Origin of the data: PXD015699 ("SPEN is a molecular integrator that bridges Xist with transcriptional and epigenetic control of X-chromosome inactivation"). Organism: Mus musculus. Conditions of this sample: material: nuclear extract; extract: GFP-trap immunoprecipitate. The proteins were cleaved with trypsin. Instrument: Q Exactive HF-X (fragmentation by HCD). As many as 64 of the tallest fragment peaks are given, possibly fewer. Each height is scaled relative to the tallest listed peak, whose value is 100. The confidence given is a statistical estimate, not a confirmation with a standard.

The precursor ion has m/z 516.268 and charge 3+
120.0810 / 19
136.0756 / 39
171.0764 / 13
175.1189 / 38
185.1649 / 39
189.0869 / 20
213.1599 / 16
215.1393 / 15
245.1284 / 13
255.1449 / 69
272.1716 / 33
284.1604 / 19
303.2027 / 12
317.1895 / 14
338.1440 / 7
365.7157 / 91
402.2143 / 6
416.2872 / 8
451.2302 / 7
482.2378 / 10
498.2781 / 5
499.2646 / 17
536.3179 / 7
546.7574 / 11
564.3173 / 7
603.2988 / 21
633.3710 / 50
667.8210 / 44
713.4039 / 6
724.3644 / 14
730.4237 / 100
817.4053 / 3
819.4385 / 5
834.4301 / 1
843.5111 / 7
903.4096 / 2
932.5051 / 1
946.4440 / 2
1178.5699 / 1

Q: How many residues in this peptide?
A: 13 residues in total.

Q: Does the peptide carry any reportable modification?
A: No, nothing to report.

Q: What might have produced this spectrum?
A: VLELEECLGTRER
Est. probability: 99%

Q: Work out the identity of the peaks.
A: 175.1189 (y1); 834.4301 (y7); 482.2378 (y8^2); 546.7574 (y9^2); 603.2988 (y10^2); 667.8210 (y11^2); 724.3644 (y12^2); 213.1599 (b2); 713.4039 (y6-18); 817.4053 (y7-17); 946.4440 (y8-17); 185.1649 (a2)
Probably co-isolated: TSLPPTFIR [z=2] - 189.0869 (b2); 536.3179 (y4); 633.3710 (y5); 730.4237 (y6); 843.5111 (y7)